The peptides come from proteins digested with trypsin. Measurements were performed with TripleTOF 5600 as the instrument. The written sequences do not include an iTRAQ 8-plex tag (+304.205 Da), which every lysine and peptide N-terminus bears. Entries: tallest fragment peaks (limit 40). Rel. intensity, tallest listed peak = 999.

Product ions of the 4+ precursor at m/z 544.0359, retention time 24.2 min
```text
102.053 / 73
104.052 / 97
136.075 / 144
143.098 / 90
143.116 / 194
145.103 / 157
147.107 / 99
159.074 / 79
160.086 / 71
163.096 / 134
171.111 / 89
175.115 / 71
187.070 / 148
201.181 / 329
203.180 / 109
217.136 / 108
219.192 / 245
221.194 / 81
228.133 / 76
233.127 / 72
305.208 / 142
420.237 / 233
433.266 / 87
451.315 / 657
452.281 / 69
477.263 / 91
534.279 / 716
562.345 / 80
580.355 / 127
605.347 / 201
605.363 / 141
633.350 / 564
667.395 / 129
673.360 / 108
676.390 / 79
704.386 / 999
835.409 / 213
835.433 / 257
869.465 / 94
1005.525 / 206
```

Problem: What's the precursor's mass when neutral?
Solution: A neutral mass of 2172.114 Da follows from (m/z − 1.00728) × 4.

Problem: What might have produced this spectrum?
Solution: DGGVAMIGIGESDSEK - 0.99

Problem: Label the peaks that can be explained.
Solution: 104.05 is Imm-M; 143.12 is VA-CO internal; 159.07 is GE-CO internal; 171.11 is VA internal; 187.07 is GE internal; 228.13 is GVA internal; 420.24 is b1; 451.32 is y1; 477.26 is b2; 534.28 is b3; 562.35 is y2-H2O; 580.36 is y2; 633.35 is b4; 667.40 is y3; 676.39 is a5; 704.39 is b5; 835.43 is b6; 869.47 is y5; 1005.53 is b8

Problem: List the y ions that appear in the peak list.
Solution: y1, y2, y3 and y5.

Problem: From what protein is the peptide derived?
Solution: Cell division protein FtsZ (ftsZ, A0A097QTS2), residues 249 to 264.

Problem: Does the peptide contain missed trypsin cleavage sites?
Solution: No, none.